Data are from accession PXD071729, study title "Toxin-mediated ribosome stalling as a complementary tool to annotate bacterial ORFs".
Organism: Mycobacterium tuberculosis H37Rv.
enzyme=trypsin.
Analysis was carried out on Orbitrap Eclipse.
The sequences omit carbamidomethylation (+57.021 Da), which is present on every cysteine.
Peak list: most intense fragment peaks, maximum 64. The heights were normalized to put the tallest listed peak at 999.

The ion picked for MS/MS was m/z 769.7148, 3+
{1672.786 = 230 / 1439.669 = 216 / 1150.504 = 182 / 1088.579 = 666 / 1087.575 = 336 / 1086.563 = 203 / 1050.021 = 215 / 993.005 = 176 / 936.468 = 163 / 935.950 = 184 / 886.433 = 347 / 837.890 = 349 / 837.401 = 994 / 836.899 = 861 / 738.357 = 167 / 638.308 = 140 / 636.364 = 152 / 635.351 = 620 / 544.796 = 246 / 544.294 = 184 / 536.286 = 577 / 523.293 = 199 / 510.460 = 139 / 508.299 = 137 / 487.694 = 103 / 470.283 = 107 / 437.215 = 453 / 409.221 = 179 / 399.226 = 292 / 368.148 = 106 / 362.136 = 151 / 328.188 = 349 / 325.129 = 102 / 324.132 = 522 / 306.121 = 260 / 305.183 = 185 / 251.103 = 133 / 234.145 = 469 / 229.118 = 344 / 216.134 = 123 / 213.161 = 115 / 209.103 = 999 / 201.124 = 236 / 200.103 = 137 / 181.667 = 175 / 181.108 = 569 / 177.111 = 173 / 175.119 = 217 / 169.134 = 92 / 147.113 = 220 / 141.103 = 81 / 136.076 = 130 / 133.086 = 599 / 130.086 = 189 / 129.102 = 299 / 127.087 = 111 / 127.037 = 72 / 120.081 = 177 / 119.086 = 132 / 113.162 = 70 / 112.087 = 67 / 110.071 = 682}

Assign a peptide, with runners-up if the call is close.
HADIVVPTTTSFERDDFAASK (prob. 0.99)

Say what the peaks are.
y1 +K 147.113 | y2 +S 234.145 | y3 +A 305.183 | y5 +FA 523.293 | y6 +D 638.308 | y15 1672.786 | y15^2+ 836.899 | y16^2+ +V 886.433 | y19^2+ +DIV 1050.021 | b2 +HA 209.103 | b3 +D 324.132 | b4 +I 437.215 | b5 +V 536.286 | b6 +V 635.351 | y1-H2O 129.102 | y1-NH3 130.086 | y2-H2O 216.134 | b3-H2O 306.121 | a2 181.108 | a4 409.221 | internal DI-CO 201.124 | internal IV 213.161 | internal DI 229.118 | internal DIV 328.188 | internal ADIV 399.226 | H immonium 110.071 | R-NH3 immonium 112.087 | F immonium 120.081 | y15^2+ isotope 837.401

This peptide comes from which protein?
Probable biotin sulfoxide reductase BisC (BDS reductase) (BSO reductase) (bisC, O06817), residues 460 to 480.